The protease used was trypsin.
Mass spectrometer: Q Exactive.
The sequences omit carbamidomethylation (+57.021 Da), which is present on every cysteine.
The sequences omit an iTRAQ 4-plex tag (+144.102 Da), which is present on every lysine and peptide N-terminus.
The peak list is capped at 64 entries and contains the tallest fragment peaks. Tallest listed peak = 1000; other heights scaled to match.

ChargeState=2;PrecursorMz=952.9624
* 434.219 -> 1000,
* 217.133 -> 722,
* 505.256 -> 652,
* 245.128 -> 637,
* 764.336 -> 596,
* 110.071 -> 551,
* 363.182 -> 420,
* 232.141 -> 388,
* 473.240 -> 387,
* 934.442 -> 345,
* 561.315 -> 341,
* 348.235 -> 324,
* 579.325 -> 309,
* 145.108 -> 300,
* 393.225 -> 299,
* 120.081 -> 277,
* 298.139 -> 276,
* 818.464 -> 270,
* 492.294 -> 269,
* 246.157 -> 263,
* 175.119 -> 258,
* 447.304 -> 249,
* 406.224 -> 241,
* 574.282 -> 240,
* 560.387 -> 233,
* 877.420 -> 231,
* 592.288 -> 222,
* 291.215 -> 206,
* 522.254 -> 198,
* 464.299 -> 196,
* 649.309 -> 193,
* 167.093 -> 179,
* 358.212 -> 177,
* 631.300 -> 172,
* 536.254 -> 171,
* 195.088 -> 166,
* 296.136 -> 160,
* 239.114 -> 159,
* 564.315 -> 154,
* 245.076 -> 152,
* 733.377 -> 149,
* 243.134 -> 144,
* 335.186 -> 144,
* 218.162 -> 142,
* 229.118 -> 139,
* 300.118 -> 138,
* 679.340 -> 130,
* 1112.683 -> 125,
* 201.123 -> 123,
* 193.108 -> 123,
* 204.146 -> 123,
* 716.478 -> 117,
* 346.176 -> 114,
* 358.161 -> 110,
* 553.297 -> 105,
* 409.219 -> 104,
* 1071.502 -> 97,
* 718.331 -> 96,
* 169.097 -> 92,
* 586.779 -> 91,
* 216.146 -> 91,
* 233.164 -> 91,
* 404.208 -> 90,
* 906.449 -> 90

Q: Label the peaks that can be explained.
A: 733.377 y6 | 232.141 b1 +S | 363.182 b2 +M | 434.219 b3 +A | 505.256 b4 +A | 592.288 b5 +S | 649.309 b6 +G | 764.336 b7 +N(+0.98) | 877.420 b8 +L | 934.442 b9 +G | 1071.502 b10 +H | 536.254 b10++ | 586.779 b11++ +T | 243.134 y2-H2O | 358.161 y3-H2O | 574.282 b5-H2O | 631.300 b6-H2O | 204.146 a1 | 335.186 a2 | 406.224 a3 | 906.449 a9 | 167.093 int. GH-CO | 195.088 int. GH | 201.123 int. N(+0.98)L-CO | 217.133 int. PF-CO | 229.118 int. N(+0.98)L | 239.114 int. HT | 245.076 int. DE | 245.128 int. PF | 296.136 int. GHT | 346.176 int. TPF | 358.212 int. PFL | 409.219 int. LGHT | 473.240 int. PFLD | 110.071 immonium H | 120.081 immonium F | 145.108 whole tag

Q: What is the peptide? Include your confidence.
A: SMAASGN(+0.98)LGHTPFLDEL (0.99)